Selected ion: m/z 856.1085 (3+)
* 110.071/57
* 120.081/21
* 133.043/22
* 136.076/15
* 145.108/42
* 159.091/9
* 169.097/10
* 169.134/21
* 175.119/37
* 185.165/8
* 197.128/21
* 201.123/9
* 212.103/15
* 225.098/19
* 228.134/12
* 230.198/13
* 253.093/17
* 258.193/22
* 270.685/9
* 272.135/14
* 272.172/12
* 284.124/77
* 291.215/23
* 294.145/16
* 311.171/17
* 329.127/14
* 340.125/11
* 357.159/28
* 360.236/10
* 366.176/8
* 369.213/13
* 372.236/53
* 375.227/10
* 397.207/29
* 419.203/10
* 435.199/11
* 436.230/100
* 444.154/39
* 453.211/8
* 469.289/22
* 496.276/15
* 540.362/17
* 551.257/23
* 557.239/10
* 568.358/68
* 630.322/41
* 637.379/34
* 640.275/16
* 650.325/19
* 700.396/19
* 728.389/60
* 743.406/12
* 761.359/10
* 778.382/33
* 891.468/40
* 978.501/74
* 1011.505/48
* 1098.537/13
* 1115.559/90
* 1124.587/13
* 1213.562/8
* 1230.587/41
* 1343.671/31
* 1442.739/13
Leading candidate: (itraq4)-INPVC(cam)PADLVIDHSIQVDFNR
Match confidence: 0.99
Elemental formula: C110[13C]3H180N31[15N]O34S | Calculated monoisotopic mass: 2565.3131 Da | Precursor mass error: -3.7 ppm | Share of listed intensity explained: 86% | Backbone bonds with an ion: 17 of 20 | Protein's organism: Mus musculus
Peak identities: 110.07 [immonium H] | 120.08 [immonium F] | 133.04 [immonium C(cam)] | 145.11 [whole tag] | 169.10 [internal-PA] | 169.13 [internal-PV-CO] | 175.12 [y1] | 197.13 [internal-PV] | 201.12 [internal-SI] | 212.10 [internal-NP] | 225.10 [internal-HS] | 228.13 [internal-QV] | 230.20 [a1] | 253.09 [internal-DH] | 258.19 [b1] | 272.14 [y2-NH3] | 284.12 [internal-PAD] | 311.17 [internal-NPV] | 329.13 [internal-C(cam)PA] | 340.13 [internal-DHS] | 357.16 [internal-PVC(cam)] | 366.18 [internal-IDH] | 372.24 [b2] | 397.21 [internal-PADL] | 419.20 [y3-NH3] | 436.23 [y3] | 444.15 [internal-C(cam)PAD] | 453.21 [internal-IDHS] | 469.29 [b3] | 496.28 [internal-PADLV] | 540.36 [a4] | 551.26 [y4] | 568.36 [b4] | 640.28 [internal-PVC(cam)PAD] | 650.33 [y5] | 700.40 [a5] | 728.39 [b5] | 761.36 [y6-NH3] | 778.38 [y6] | 891.47 [y7] | 978.50 [y8] | 1011.51 [b8] | 1098.54 [y9-NH3] | 1115.56 [y9] | 1124.59 [b9] | 1213.56 [y10-NH3] | 1230.59 [y10] | 1343.67 [y11] | 1442.74 [y12]

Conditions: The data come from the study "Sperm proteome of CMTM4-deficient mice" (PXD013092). Sample source (organism): Mus musculus. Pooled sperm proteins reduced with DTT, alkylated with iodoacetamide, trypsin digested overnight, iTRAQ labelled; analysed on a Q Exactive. Recorded for this sample: material: sperm; itraq mix: Cmtm4 knockout and wild type. Enzyme: trypsin. Recorded on Q Exactive.